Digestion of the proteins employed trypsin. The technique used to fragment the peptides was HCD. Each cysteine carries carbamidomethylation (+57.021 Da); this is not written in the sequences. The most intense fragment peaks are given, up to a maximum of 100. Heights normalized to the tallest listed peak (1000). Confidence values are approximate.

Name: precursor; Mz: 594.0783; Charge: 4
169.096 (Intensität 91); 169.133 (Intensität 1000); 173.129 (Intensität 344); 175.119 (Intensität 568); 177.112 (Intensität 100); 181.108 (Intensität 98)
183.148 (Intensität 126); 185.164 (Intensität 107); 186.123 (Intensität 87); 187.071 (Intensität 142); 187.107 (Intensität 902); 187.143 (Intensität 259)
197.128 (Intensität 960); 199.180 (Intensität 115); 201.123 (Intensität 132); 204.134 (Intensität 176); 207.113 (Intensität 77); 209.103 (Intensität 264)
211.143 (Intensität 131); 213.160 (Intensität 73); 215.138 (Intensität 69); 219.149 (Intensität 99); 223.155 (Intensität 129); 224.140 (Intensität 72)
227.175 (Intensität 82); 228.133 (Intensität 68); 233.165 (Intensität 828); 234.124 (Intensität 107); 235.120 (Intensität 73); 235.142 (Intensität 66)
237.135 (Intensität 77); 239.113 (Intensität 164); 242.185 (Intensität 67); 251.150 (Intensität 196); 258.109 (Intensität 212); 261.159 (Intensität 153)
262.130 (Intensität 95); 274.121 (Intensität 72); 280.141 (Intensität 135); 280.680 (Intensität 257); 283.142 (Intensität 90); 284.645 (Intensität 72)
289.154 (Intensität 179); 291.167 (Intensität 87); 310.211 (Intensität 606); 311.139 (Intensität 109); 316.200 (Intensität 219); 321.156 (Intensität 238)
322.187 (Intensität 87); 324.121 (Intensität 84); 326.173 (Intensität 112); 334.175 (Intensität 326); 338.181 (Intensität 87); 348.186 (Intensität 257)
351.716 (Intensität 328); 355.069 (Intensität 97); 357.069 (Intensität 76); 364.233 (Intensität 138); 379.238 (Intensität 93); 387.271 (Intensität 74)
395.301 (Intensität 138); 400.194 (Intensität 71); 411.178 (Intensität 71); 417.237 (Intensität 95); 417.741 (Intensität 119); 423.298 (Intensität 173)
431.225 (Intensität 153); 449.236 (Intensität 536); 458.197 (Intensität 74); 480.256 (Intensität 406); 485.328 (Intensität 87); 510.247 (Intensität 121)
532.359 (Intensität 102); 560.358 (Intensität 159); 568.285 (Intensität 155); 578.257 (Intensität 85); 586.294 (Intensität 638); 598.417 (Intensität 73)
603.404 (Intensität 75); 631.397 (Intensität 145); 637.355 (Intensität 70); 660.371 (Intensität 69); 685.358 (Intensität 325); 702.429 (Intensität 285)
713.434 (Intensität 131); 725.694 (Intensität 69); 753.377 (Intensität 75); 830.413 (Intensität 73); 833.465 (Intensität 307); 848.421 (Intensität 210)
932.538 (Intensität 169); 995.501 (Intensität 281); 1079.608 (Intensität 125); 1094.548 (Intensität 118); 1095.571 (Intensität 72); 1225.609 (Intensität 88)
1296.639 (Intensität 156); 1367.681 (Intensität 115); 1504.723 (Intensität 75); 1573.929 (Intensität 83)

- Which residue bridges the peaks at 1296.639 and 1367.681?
  The spacing of 71.042 matches alanine (A), whose residue mass is 71.037.

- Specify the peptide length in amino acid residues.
  Its length is 22 residues.

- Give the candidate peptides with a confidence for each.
  SVFLPVLLHAAMVFYVHTGSGK
Confidence: high, 90%

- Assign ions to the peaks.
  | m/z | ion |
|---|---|
| 169.096 | b2-H2O |
| 186.123 | y2-H2O |
| 187.107 | b2 |
| 204.134 | y2 |
| 274.121 | internal AAM |
| 280.141 | internal HAA |
| 284.645 | y6-H2O++ |
| 291.167 | y3 |
| 310.211 | internal LPV |
| 322.187 | internal LHA |
| 334.175 | b3 |
| 338.181 | internal VHT |
| 348.186 | y4 |
| 364.233 | internal LLH |
| 400.194 | internal YVH |
| 411.178 | internal HAAM |
| 423.298 | internal LPVL |
| 431.225 | y5-H2O |
| 449.236 | y5 |
| 560.358 | internal PVLLH |
| 568.285 | y6-H2O |
| 586.294 | y6 |
| 685.358 | y7 |
| 830.413 | y8-H2O |
| 848.421 | y8 |
| 995.501 | y9 |
| 1094.548 | y10 |
| 1225.609 | y11 |
| 1296.639 | y12 |
| 1367.681 | y13 |
| 1504.723 | y14 |

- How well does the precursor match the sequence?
  m/z (calc) = 594.0752; error = +5.3 ppm.

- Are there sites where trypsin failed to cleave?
  No, none.

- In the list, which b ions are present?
  b2 and b3.

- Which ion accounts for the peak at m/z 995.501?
  Assignment for m/z 995.501: y9, i.e. the last 9 residues (FYVHTGSGK), charge 1+.